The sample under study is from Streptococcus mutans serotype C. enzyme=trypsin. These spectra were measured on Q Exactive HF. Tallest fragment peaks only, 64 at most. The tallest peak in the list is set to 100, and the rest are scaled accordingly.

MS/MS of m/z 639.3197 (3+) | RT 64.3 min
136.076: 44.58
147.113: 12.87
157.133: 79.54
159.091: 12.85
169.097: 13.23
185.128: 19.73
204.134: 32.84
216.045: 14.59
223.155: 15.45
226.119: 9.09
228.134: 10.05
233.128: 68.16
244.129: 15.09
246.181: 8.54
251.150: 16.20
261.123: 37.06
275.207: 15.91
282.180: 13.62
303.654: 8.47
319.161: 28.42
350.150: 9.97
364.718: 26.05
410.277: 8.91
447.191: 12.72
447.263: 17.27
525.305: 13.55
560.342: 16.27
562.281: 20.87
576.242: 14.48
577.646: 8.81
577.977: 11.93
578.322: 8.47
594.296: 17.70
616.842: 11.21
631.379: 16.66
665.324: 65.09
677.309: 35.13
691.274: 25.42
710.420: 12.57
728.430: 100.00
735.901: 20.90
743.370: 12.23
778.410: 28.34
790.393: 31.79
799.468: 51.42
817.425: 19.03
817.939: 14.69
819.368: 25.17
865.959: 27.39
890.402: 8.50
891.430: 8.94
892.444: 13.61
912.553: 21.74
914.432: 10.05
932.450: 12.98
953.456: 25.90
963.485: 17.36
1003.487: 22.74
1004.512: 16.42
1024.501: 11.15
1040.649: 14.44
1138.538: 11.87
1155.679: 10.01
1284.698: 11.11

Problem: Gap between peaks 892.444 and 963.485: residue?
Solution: Measured gap 71.041 versus residue mass 71.037: a match to alanine (A).

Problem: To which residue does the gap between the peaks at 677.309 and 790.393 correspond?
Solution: The spacing of 113.084 matches leucine or isoleucine (L/I), whose residue mass is 113.084.

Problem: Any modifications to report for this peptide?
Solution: Yes, as follows: deamidation on N12.

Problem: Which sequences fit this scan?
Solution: HIVEDALNAYIN(deam)GDDKK (high, 99%)

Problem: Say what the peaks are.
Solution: 147.11 y1 | 275.21 y2 | 562.28 y5 | 677.31 y6 | 790.39 y7 | 953.46 y8 | 1024.50 y9 | 1138.54 y10 | 251.15 b2 | 665.32 b6 | 778.41 b7 | 892.44 b8 | 963.49 b9 | 244.13 y4-H2O^2 | 223.16 a2 | 136.08 Imm-Y

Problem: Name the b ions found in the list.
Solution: b2, b6, b7, b8 and b9.

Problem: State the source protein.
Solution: Phosphate-specific transport system accessory protein PhoU (phoU, A0AAX1K416), residues 130 to 146.

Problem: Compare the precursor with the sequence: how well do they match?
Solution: Taking 639.3181 as the calculated m/z, the error equals +2.6 ppm.